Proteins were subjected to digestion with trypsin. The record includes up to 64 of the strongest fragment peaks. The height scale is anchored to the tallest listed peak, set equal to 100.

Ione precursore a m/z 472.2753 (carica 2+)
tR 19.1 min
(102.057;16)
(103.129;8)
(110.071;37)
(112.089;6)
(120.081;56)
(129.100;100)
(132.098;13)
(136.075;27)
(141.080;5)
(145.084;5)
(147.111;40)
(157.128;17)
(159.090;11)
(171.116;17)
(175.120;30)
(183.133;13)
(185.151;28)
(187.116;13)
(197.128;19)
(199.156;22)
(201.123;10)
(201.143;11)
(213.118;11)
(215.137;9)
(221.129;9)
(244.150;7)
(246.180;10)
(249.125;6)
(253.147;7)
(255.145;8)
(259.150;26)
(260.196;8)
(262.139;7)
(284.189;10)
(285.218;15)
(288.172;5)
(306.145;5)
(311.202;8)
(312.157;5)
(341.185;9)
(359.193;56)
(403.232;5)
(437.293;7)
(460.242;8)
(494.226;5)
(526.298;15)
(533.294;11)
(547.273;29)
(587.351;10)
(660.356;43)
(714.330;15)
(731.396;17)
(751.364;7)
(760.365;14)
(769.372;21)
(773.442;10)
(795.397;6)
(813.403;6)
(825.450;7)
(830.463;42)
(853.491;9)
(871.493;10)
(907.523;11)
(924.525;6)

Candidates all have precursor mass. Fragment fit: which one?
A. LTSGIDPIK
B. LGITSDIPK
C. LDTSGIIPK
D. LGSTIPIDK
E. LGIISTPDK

E fits best. Matched b and y ions: 5 for A, 5 for B, 2 for C, 6 for D and 9 for E.

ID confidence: confident, 99%
Labelled peaks: y1 at 147.111, y2 at 262.139, y3 at 359.193, y4 at 460.242, y5 at 547.273, y6 at 660.356, y7 at 773.442, y8 at 830.463, b2 at 171.116, y3-H2O at 341.185